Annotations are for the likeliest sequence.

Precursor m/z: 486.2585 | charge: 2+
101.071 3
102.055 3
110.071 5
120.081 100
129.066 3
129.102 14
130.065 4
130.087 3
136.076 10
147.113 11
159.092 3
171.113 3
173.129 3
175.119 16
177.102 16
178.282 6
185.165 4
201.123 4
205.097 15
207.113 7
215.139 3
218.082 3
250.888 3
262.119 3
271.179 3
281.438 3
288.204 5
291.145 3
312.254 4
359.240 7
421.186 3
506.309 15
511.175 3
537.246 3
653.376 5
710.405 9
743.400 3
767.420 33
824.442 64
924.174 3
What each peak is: 175.119 y1 +R, 288.204 y2 +I, 359.240 y3 +A, 506.309 y4 +F, 653.376 y5 +F, 710.405 y6 +G, 767.420 y7 +G, 824.442 y8 +G, 205.097 b2 +FG, 262.119 b3 +G, 271.179 y2-NH3, 177.102 a2, 120.081 immonium F
Sequences that fit:
1. FGGGFFAIR (prob. 99%)
Elemental formula: C48H66N12O10
Precursor error: -0.0 ppm
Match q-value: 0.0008
Neutral mass: 970.502 Da

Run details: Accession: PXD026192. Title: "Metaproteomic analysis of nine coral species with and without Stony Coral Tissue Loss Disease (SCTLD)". Experimental condition: organism: Pseudodiploria strigosa; material: coral nubbin (tissue with skeleton). The sample was digested using trypsin. The instrument used was Orbitrap Fusion Lumos.